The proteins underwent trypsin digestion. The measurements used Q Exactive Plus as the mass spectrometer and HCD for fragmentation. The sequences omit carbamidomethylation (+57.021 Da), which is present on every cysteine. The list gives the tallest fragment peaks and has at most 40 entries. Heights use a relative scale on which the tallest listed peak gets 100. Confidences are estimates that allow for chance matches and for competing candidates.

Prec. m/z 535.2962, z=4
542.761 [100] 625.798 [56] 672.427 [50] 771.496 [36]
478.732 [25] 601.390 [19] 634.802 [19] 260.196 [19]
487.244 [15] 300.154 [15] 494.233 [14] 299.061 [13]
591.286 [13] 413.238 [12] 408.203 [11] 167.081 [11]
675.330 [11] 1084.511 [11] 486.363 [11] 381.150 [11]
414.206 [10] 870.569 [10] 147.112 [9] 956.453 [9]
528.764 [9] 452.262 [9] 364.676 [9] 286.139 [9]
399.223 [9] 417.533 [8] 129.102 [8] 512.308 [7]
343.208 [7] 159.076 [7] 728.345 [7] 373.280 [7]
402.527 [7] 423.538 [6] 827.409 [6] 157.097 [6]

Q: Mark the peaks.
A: 147.112 y1 +K; 260.196 y2 +L; 373.280 y3 +I; 486.363 y4 +L; 601.390 y5 +D; 672.427 y6 +A; 771.496 y7 +V; 870.569 y8 +V; 381.150 b4; 494.233 b5 +I; 591.286 b6 +P; 728.345 b7 +H; 364.676 b7^2+; 827.409 b8 +V; 414.206 b8^2+; 956.453 b9 +E; 478.732 b9^2+; 1084.511 b10 +Q; 542.761 b10^2+; 634.802 b12^2+ +PS; 423.538 b12^3+; 129.102 y1-H2O; 625.798 b12-H2O^2+; 675.330 b13-H2O^2+; 159.076 a2; 286.139 int. VAD; 300.154 int. ADL; 399.223 int. VADL; 413.238 int. ADLI

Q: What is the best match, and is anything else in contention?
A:
- DAGHIPHVEQPSVVADLILK (near certain)